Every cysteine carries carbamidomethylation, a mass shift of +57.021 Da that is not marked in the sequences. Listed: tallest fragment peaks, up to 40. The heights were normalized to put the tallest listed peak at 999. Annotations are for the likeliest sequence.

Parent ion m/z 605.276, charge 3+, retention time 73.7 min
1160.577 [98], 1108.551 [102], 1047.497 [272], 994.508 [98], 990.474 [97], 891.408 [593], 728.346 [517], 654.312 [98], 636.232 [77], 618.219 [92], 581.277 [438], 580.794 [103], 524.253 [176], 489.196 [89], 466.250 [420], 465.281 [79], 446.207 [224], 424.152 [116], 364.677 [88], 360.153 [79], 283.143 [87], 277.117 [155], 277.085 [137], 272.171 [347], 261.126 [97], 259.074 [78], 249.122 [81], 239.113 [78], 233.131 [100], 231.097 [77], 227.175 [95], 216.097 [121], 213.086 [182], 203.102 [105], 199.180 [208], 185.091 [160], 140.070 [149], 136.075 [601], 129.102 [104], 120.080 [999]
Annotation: 272.171 y2; 466.250 y4; 581.277 y5; 728.346 y6; 364.677 y6²⁺; 891.408 y7; 446.207 y7²⁺; 990.474 y8; 1047.497 y9; 524.253 y9²⁺; 1160.577 y10; 580.794 y10²⁺; 654.312 y11²⁺; 231.097 b2; 213.086 b2-H2O; 360.153 b3-H2O; 489.196 b4-H2O; 636.232 b5-H2O; 203.102 a2; 233.131 internal M[+15.9949]L-CO; 249.122 internal TF; 259.074 internal EM[+15.9949]-H2O; 261.126 internal M[+15.9949]L; 277.085 internal EM[+15.9949]; 277.117 internal FE; 424.152 internal FEM[+15.9949]; 120.080 Imm-F; 136.075 Imm-Y
Matches:
- ETFEM[+15.9949]LGVYFDGHPR: secure
Elemental formula: C82H116N20O25S; Intensity explained: 82%; From protein: NADH-quinone oxidoreductase subunit C (nuoC, A0A060HQG4); Residues: 184-198; Observed mass: 1812.806 Da

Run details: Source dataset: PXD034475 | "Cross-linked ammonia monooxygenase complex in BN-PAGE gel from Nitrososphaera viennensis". Sample from Nitrososphaera viennensis EN76. Recorded for this sample: strain: EN76; material: membrane protein complex (ammonia monooxygenase band); treatment: DSSO cross-linking; medium: freshwater medium with ammonium chloride and pyruvate, continuous culture; extract: DDM membrane extract, BN-PAGE band 7. Digested with trypsin. Mass spectrometer Q Exactive HF, fragmentation HCD.